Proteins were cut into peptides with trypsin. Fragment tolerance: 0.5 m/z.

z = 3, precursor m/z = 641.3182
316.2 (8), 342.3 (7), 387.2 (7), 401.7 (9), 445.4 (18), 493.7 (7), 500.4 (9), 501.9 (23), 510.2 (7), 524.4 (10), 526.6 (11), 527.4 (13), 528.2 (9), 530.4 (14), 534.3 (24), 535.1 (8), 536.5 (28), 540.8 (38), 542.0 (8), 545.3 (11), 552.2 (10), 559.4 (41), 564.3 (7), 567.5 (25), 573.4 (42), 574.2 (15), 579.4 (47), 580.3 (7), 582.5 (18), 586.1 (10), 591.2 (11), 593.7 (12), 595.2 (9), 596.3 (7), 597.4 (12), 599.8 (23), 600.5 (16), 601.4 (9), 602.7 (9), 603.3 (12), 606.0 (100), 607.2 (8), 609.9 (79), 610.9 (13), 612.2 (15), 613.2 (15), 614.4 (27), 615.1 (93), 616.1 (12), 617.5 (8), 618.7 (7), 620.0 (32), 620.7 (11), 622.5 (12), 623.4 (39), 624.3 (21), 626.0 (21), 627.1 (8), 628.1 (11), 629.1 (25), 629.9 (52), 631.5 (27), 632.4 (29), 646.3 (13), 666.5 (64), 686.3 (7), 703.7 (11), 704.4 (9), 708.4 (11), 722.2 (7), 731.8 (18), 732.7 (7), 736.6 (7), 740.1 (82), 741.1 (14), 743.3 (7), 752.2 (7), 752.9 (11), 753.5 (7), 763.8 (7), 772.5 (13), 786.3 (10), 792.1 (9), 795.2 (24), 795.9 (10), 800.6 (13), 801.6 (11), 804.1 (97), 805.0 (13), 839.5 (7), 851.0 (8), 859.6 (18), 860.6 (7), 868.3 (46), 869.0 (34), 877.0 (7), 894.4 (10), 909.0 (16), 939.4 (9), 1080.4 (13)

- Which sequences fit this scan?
  * DAEQM(+15.99)LTDLSRPINFR	0.99

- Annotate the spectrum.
  316.2 b3, 501.9 y8++, 559.4 y9++, 579.4 y14+++, 591.2 b5, 609.9 y10++, 629.9 b11-H2O++, 646.3 y5, 666.5 y11++, 686.3 b6-H2O, 704.4 b6, 740.1 y12++, 804.1 y13++, 868.3 y14++

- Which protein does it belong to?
  Vitellogenin (A0A8W8LNZ3), residues 105 to 120; it is shared, with other genes numbering 2.

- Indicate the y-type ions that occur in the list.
  y5, y8, y9, y10, y11, y12, y13 and y14.

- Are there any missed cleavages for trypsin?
  None.